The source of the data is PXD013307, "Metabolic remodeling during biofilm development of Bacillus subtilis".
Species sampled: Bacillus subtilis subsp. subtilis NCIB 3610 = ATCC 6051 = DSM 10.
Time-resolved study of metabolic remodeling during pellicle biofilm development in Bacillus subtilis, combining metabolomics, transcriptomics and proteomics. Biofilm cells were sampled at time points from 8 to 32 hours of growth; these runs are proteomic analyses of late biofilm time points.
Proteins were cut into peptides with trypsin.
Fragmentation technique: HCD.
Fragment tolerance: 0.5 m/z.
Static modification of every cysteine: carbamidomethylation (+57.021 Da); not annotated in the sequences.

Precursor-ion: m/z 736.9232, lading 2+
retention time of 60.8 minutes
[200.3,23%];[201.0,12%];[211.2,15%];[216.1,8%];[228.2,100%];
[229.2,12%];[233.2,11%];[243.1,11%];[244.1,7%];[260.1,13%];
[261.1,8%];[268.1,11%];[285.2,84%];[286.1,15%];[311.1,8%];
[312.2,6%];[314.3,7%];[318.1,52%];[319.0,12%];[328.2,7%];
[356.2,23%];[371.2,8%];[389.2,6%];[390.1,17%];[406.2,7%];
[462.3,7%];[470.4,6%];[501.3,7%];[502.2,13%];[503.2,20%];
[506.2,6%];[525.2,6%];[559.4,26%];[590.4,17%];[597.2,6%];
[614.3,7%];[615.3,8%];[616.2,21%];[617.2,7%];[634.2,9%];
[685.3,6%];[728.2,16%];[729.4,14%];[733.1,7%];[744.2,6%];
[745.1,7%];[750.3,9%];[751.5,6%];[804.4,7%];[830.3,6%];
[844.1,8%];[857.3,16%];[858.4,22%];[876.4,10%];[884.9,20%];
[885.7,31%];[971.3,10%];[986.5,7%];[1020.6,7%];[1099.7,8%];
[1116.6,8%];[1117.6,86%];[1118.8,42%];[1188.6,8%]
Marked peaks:
m/z 260.1: y2 +IK
m/z 389.2: y3 +Q(deam)
m/z 502.2: y4 +L
m/z 615.3: y5 +L
m/z 857.3: y7 +EL
m/z 1020.6: y8 +Y
m/z 1117.6: y9 +P
m/z 559.4: y9^2
m/z 1188.6: y10 +A
m/z 228.2: b2 +NL
m/z 285.2: b3 +G
m/z 356.2: b4 +A
m/z 616.2: b6 +PY
m/z 745.1: b7 +E
m/z 858.4: b8 +L
m/z 971.3: b9 +L
m/z 243.1: y2-17
m/z 371.2: y3-18
m/z 597.2: y5-18
m/z 1099.7: y9-18
m/z 211.2: b2-17
m/z 268.1: b3-17
m/z 328.2: a4
m/z 830.3: a8
m/z 617.2: b6 M+1
m/z 1118.8: y9 M+1
Top candidate: NLGAPYELLLQ(deam)IK
Match probability: 95%
Modifications: deamidation on Q11 | Calculated monoisotopic mass: 1471.8286 Da | Intensity explained: 56% | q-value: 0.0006 | Source protein: Pyridoxal 5'-phosphate synthase subunit PdxS (pdxS, P37527) | Precursor neutral mass: 1471.832 Da